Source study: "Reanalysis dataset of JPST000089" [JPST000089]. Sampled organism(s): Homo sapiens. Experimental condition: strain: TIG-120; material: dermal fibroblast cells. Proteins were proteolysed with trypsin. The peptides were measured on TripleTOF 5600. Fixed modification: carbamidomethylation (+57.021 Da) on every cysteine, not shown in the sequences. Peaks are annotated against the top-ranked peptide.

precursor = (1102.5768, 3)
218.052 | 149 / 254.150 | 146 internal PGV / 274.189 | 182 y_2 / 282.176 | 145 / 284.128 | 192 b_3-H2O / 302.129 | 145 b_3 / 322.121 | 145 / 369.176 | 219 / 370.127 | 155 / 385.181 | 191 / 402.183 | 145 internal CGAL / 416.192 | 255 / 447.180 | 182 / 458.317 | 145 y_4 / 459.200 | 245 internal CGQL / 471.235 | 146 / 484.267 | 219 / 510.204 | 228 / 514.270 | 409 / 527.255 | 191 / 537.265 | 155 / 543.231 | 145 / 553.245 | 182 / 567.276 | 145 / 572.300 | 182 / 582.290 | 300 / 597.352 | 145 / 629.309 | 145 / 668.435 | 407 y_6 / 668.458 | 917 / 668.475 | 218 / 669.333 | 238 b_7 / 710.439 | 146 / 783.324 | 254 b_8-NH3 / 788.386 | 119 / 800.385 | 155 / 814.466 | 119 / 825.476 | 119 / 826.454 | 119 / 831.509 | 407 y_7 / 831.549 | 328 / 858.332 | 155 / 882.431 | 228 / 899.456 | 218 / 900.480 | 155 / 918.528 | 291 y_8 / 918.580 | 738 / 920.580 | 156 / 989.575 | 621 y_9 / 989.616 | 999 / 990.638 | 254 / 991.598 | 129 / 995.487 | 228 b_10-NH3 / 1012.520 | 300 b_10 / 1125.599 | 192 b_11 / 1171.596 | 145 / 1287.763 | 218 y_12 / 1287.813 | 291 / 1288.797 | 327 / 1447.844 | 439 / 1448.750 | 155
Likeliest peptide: DSVNPGVMVLLGCGALSSTCGQLASYPLALVR (high, 90%)
Mods: only the fixed ones | Formula: C142H237N39O45S3 | Calculated monoisotopic mass: 3304.6618 Da | Mass error: +14.1 ppm | Share of listed intensity explained: 29% | Cleavages seen: 11 of 31 | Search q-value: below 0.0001 | Organism: Homo sapiens | Residues the ladder does not order: D1-V3, N4-V7, M8-L10, G12-C20, G21-L23, P27-L28, A29-L30, V31-R32